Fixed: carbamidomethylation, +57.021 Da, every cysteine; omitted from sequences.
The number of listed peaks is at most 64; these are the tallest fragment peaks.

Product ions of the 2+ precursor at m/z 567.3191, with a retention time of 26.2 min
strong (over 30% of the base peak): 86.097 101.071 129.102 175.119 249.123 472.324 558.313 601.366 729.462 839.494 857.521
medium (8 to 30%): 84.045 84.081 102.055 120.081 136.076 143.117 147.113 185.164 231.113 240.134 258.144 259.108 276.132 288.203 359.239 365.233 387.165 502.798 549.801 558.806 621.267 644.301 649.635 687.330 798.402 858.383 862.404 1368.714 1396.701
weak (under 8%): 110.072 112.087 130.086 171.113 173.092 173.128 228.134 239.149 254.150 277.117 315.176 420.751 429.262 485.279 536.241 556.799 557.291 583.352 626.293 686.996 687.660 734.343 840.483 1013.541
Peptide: EFQKELALR (prob. 99%)
PTMs: none; Chemical formula: C51H84N14O15; Error: -0.4 ppm; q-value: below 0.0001; From protein: DNA-directed RNA polymerase RBP11-like dimerisation domain-containing protein (SMACR_02632, A0A8S9A5K0); Residues: 104-112; Order not fixed by the main ion series: none
Peak assignments: imm. E-H2O 84.045 | imm. K-NH3 84.081 | imm. L/I 86.097 | imm. Q 101.071 | a1 102.055 | imm. R-NH3 112.087 | imm. F 120.081 | y1 175.119 | int(KE-H2O) 240.134 | a2 249.123 | int(KE) 258.144 | b2-H2O 259.108 | int(FQ) 276.132 | b2 277.117 | y2 288.203 | y3 359.239 | y6(2+) 365.233 | b3-H2O 387.165 | y7-NH3(2+) 420.751 | y7(2+) 429.262 | y4 472.324 | y8(2+) 502.798 | precursor-H2O(2+) 558.313 | precursor-NH3(2+) 558.806 | y5-H2O 583.352 | y5 601.366 | b5-H2O 644.301 | y6 729.462 | y7-NH3 840.483 | y7 857.521

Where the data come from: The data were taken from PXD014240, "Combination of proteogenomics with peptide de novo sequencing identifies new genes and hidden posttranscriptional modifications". Sample from Sordaria macrospora. Sample details: strain: R19027 (wild type); genotype: wild type; genome: PRJNA391581; material: mycelium; time: 7 days; medium: BMM liquid medium; method: trypsin digestion, pH 8. Cleavage enzyme: trypsin.